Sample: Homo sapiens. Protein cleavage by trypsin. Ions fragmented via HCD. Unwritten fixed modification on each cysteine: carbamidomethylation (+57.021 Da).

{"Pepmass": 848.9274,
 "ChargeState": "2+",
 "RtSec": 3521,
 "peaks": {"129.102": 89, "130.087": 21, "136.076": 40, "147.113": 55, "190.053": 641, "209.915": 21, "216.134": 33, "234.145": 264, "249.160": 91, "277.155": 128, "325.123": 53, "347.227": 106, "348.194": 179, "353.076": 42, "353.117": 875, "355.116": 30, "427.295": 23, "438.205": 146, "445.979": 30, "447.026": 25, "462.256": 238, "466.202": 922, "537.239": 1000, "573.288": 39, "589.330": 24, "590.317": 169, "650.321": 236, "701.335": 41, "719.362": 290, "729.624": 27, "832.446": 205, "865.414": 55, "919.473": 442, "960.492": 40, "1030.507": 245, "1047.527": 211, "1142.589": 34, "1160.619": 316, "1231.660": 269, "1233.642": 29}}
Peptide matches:
- [+42.0106]-M[+15.9949]YLALQSLEQDLSK (confidence 0.99)
Chemical formula: C74H121N17O26S | Precursor mass error: +0.8 ppm | Share of listed intensity explained: 96% | Bond coverage: 13 of 13 | Precursor neutral mass: 1695.840 Da
Peaks accounted for: [(129.102, "y1-H2O"), (130.087, "y1-NH3"), (136.076, "imm(Y)"), (147.113, "y1"), (190.053, "b1"), (216.134, "y2-H2O"), (234.145, "y2"), (249.160, "internal YL-CO"), (277.155, "internal YL"), (325.123, "a2"), (347.227, "y3"), (348.194, "internal YLA"), (353.117, "b2"), (438.205, "a3"), (462.256, "y4"), (466.202, "b3"), (537.239, "b4"), (573.288, "y5-NH3"), (590.317, "y5"), (650.321, "b5"), (719.362, "y6"), (832.446, "y7"), (865.414, "b7"), (919.473, "y8"), (960.492, "b8-H2O"), (1030.507, "y9-NH3"), (1047.527, "y9"), (1160.619, "y10"), (1231.660, "y11")]